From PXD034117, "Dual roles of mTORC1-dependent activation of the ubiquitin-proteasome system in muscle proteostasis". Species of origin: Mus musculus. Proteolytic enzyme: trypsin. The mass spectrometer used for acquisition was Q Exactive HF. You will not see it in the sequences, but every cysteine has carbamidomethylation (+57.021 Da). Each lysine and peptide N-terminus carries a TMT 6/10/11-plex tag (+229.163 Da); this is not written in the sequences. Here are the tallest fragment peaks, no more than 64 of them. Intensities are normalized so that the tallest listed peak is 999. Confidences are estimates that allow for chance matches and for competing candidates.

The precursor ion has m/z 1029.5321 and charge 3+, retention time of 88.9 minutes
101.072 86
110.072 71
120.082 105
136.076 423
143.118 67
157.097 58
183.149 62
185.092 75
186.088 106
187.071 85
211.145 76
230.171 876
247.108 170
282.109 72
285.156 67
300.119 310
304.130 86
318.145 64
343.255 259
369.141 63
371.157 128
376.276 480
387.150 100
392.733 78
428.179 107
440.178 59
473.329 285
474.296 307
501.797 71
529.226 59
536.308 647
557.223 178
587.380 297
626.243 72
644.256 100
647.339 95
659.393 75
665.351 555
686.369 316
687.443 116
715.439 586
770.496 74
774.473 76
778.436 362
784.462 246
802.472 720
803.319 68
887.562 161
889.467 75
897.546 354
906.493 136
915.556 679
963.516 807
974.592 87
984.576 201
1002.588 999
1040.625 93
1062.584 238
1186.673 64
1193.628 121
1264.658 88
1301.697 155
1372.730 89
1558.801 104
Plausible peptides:
  LMLQSISPSDAGEYTAMVGQLECK	0.99
Elemental formula: C127[13C]8H222N30[15N]2O43S3
Intensity explained: 85%
Bond coverage: 20 of 23
From protein: Titin (Ttn, A2ASS6)
Location: 2857-2880
Species: Mus musculus
Measured neutral mass: 3085.574 Da
Residues the ladder does not order: P8-S9, G12-E13, Y14-T15
Peak labels: y1 at 376.276 | y2 at 536.308 | y3 at 665.351 | y4 at 778.436 | y5 at 906.493 | y6 at 963.516 | y7 at 1062.584 | y8 at 1193.628 | y9 at 1264.658 | b1 at 343.255 | b2 at 474.296 | b3 at 587.380 | b4 at 715.439 | b5 at 802.472 | b6 at 915.556 | b7 at 1002.588 | b9 at 1186.673 | b10 at 1301.697 | b11 at 1372.730 | b13 at 1558.801 | y3-18 at 647.339 | y5-17 at 889.467 | b5-18 at 784.462 | b6-18 at 897.546 | b7-18 at 984.576 | a4 at 687.443 | a5 at 774.473 | a6 at 887.562 | a7 at 974.592 | internal-VG at 157.097 | internal-SP at 185.092 | internal-GQ at 186.088 | internal-DA at 187.071 | internal-PSD-18 at 282.109 | internal-VGQ at 285.156 | internal-PSD at 300.119 | internal-PSDA at 371.157 | internal-SPSD at 387.150 | internal-PSDAG at 428.179 | internal-PSDAGE at 557.223 | imm(Q) at 101.072 | imm(Y) at 136.076 | whole tag at 230.171